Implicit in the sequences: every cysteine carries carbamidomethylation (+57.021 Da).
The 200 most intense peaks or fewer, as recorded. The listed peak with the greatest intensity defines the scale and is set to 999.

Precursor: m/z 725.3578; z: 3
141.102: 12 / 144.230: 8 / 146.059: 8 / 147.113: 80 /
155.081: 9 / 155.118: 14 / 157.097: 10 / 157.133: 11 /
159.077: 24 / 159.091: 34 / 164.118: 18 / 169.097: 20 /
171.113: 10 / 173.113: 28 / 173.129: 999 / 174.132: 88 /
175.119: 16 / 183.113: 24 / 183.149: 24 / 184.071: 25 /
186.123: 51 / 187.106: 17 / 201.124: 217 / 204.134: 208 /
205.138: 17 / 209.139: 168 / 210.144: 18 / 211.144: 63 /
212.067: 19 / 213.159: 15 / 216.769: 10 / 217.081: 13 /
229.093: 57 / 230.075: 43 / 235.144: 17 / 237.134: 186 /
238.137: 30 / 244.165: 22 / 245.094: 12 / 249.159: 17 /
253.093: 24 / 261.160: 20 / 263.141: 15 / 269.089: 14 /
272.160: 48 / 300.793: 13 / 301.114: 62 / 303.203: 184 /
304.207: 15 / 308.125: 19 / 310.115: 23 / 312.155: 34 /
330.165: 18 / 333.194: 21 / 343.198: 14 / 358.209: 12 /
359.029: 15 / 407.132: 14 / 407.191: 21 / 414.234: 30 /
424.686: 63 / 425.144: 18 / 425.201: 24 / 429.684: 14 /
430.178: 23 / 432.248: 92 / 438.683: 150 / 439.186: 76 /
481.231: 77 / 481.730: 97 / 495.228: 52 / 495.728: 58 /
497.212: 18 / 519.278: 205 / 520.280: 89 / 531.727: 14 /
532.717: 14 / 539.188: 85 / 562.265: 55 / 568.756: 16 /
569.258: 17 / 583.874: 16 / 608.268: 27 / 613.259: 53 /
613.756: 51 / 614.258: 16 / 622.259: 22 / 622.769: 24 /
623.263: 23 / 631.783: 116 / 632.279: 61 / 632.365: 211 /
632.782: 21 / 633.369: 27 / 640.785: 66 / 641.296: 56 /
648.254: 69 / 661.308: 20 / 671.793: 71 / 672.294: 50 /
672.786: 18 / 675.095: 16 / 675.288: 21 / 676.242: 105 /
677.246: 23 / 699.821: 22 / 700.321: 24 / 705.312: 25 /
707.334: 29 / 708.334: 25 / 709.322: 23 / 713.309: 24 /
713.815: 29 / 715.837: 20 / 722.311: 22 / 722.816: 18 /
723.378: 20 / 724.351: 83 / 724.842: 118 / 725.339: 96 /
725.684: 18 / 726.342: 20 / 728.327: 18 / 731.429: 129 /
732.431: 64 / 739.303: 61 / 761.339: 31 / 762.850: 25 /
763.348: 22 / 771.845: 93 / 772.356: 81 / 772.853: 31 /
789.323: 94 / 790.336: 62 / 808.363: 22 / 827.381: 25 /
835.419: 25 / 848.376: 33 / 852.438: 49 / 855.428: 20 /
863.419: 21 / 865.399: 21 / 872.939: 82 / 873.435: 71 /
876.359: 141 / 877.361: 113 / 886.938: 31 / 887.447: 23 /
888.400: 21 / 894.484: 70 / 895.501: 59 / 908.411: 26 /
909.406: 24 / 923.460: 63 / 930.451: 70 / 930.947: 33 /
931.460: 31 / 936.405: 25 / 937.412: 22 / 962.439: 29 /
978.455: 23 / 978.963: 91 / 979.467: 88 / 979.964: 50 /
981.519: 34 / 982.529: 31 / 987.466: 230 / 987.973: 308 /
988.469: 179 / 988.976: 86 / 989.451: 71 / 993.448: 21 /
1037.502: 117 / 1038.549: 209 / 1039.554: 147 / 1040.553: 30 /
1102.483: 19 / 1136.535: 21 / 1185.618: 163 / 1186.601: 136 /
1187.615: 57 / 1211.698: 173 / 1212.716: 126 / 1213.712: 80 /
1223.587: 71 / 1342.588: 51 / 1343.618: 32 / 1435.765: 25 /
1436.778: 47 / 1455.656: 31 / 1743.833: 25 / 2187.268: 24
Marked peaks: 147.11 (y1 +K), 204.13 (y2 +G), 303.20 (y3 +V), 432.25 (y4 +E), 519.28 (y5 +S), 632.37 (y6 +L), 731.43 (y7 +V), 894.48 (y8 +Y), 981.52 (y9 +S), 1038.55 (y10 +G), 1185.62 (y11 +F), 1435.77 (y13 +HL), 872.94 (y16^2 +GHD), 930.45 (y17^2 +D), 987.47 (y18^2 +N), 201.12 (b2 +TV), 739.30 (b7), 876.36 (b8 +H), 438.68 (b8^2), 989.45 (b9 +L), 495.23 (b9^2), 568.76 (b10^2 +F), 640.79 (b12^2 +GS), 722.31 (b13^2 +Y), 771.85 (b14^2 +V), 186.12 (y2-18), 187.11 (y2-17), 414.23 (y4-18), 835.42 (y15-18^2), 978.46 (y18-18^2), 978.96 (y18-17^2), 183.11 (b2-18), 429.68 (b8-18^2), 631.78 (b12-18^2), 713.31 (b13-18^2), 713.82 (b13-17^2), 762.85 (b14-18^2), 173.13 (a2), 157.10 (internal VG), 213.16 (internal VL), 217.08 (internal SE), 230.08 (internal ND), 235.14 (internal YV-28), 253.09 (internal HD), 261.16 (internal LF), 263.14 (internal YV), 308.13 (internal GSY), 310.12 (internal DGH), 312.16 (internal LSE-18), 330.17 (internal LSE), 407.19 (internal GSYV), 425.14 (internal DGHD), 174.13 (a2 isotope), 205.14 (y2 isotope), 304.21 (y3 isotope), 439.19 (b8^2 isotope), 495.73 (b9^2 isotope), 520.28 (y5 isotope), 569.26 (b10^2 isotope), 632.28 (b12-18^2 isotope), 632.78 (b12-18^2 2nd isotope), 633.37 (y6 isotope), 722.82 (b13^2 isotope), 732.43 (y7 isotope), 763.35 (b14-18^2 isotope), 873.44 (y16^2 isotope), 877.36 (b8 isotope), 930.95 (y17^2 isotope), 979.47 (y18-17^2 isotope), 979.96 (y18-17^2 2nd isotope), 982.53 (y9 isotope), 987.97 (y18^2 isotope), 988.47 (y18^2 2nd isotope), 988.98 (y18^2 3rd isotope), 1039.55 (y10 isotope), 1040.55 (y10 2nd isotope)
Putative peptide: TVNDGHDHLFGSYVLSEVGK
Reliability: 99%
PTMs: none
Chemical formula: C96H144N26O32
Cleavages seen: 16 of 19
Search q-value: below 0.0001
Measured neutral mass: 2173.052 Da
Order not fixed by the main ion series: T1-V2, G5-D7
Likely also present: TGIAPLFNEEQM(+15.99)TYHYDK (3+, m/z 725.00): 159.08 (b2), 272.16 (b3), 343.20 (b4), 425.20 (y3), 562.27 (y4)

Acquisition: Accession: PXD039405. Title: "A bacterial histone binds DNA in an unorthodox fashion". Experimental condition: organism: Bdellovibrio bacteriovorus; material: cells; extract: whole cell extract; method: Q Exactive, HCD, 120 min gradient. The digest was prepared with trypsin. The fragmentation method was HCD.